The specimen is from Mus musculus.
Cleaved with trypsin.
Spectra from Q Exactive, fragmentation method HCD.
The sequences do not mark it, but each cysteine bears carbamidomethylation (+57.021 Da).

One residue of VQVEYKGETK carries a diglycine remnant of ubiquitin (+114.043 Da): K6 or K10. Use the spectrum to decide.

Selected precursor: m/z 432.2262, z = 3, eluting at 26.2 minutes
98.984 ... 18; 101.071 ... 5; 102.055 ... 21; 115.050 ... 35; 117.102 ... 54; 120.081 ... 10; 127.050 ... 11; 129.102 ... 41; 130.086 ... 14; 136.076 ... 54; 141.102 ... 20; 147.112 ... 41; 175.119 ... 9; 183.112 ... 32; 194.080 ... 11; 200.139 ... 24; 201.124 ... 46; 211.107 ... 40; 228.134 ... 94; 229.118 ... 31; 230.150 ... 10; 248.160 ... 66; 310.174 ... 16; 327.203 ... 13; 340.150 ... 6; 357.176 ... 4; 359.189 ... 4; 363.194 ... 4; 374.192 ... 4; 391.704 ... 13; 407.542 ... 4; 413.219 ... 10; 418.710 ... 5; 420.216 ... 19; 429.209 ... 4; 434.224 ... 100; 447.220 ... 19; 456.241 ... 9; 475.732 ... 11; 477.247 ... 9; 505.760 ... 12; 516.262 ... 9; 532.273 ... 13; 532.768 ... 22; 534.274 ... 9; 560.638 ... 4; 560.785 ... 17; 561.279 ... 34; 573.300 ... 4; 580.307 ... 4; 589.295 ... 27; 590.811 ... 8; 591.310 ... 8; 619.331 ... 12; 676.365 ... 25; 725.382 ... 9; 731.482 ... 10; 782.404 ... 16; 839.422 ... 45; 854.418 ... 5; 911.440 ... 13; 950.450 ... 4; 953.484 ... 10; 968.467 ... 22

Localization to K6 is in line with y1 at 147.112, y2 at 248.160 and y4 at 434.224; localization to K10 is not. Site assignment: K6 (VQVEYK[+114.0429]GETK).

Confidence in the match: 0.99
Peak labels: 147.11 y1, 248.16 y2, 434.22 y4, 676.37 y5, 839.42 y6, 420.22 y6++, 968.47 y7, 534.27 y8++, 228.13 b2, 327.20 b3, 456.24 b4, 129.10 y1-H2O, 130.09 y1-NH3, 230.15 y2-H2O, 359.19 y3-H2O, 950.45 y7-H2O, 475.73 y7-H2O++, 589.30 y9-H2O++, 211.11 b2-NH3, 310.17 b3-NH3, 200.14 a2, 201.12 internal VE-CO, 229.12 internal VE, 357.18 internal QVE, 429.21 internal K[+114.0429]GE, 101.07 Q immonium, 102.06 E immonium, 136.08 Y immonium